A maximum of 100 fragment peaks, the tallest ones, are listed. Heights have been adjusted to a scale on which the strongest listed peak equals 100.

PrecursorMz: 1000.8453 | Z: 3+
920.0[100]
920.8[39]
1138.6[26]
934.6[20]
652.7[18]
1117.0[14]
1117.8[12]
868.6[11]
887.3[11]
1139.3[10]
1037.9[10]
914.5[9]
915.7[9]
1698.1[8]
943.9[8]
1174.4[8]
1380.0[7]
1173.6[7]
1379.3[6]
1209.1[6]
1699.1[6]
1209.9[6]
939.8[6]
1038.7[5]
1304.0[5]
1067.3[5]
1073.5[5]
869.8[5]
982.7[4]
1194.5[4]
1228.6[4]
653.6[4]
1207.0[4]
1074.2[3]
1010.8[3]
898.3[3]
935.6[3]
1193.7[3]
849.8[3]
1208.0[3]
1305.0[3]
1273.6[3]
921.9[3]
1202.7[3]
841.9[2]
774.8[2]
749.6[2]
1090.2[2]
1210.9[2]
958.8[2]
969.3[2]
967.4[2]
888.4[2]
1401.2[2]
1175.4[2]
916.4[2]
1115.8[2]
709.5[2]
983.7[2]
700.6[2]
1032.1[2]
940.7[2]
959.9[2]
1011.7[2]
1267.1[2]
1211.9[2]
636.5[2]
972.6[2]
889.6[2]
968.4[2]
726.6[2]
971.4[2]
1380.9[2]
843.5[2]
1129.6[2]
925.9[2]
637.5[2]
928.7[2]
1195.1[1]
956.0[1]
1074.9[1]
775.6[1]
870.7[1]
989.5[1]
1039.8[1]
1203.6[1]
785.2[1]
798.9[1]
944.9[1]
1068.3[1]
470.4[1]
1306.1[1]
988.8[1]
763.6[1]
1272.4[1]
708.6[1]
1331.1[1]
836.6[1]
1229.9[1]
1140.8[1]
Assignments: 868.6 [y8] | 939.8 [y9] | 1010.8 [y10] | 1207.0 [y12] | 1304.0 [y13] | 652.7 [y13(2+)] | 774.8 [y15(2+)] | 887.3 [y17(2+)] | 943.9 [y18(2+)] | 1138.6 [y21(2+)] | 1401.2 [y26(2+)] | 1228.6 [b11] | 1698.1 [b15] | 849.8 [b15(2+)] | 898.3 [b16(2+)] | 1067.3 [b20(2+)] | 934.6 [y26(3+) or y18-H2O(2+)] | 869.8 [y8 M+1] | 940.7 [y9 M+1] | 1011.7 [y10 M+1] | 1208.0 [y12 M+1] | 1305.0 [y13 M+1] | 1699.1 [b15 M+1]
Top hit: SLGPNEQPYELPKDEPPVAAPAPVVEEK [strong]
PTMs: none
Molecular formula: C135H210N32O45
Bond coverage: 10 of 27
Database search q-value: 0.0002
Observed mass: 2999.514 Da
Order not fixed by the main ion series: S1-L2, G3-Q7, P8-E10, P12-K13, D14-E15, P17-V18, P21-K28

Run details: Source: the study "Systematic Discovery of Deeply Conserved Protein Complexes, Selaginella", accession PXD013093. The sample is from Selaginella moellendorffii. Sample conditions: run type: fraction series; material: green tissue; extract: native protein extract, size exclusion chromatography; fraction: SEC fraction 05. Digestion of the proteins employed trypsin. The instrument used was Orbitrap Fusion Lumos. MS2 resolution: low (0.5 m/z tolerance).